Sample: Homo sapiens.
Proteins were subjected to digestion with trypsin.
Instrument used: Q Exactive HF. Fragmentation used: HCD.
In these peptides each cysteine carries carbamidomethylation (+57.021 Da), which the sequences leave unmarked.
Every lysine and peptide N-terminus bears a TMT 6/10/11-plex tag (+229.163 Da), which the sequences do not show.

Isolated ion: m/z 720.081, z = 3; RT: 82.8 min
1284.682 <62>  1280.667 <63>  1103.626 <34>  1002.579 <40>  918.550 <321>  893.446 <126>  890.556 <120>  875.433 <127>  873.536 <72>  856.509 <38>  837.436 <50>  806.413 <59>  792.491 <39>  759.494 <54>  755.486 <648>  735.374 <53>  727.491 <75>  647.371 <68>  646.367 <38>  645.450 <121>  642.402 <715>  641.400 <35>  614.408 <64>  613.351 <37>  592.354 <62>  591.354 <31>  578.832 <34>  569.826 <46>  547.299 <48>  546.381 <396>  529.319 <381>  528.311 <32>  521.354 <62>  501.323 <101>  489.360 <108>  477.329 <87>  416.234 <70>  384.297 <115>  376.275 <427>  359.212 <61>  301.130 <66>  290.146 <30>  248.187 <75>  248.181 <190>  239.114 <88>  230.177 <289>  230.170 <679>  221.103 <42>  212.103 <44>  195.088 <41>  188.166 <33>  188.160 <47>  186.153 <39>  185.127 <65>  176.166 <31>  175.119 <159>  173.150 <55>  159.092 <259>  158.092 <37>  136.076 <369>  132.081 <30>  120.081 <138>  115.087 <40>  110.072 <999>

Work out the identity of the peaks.
376.275: y1+ +K, 489.360: y2+ +L, 546.381: y3+ +G, 645.450: y4+ +V, 759.494: y5+ +N, 873.536: y6+ +N, 1002.579: y7+ +E, 1103.626: y8+ +T, 359.212: b1+ +E, 416.234: b2+ +G, 529.319: b3+ +L, 642.402: b4+ +L, 755.486: b5+ +L, 918.550: b6+ +Y, 528.311: b7++ +H, 578.832: b8++ +T, 856.509: y6-NH3+, 569.826: b8-H2O++, 501.323: a3+, 614.408: a4+, 727.491: a5+, 890.556: a6+, 221.103: int(HT-H2O), 239.114: int(HT), 301.130: int(YH), 110.072: immonium H, 136.076: immonium Y, 230.170: cleaved tag

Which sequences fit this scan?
{"EGLLLYHTENNVGLK": "99%"}

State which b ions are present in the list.
b1, b2, b3, b4, b5, b6, b7 and b8.

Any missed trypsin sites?
No missed cleavages.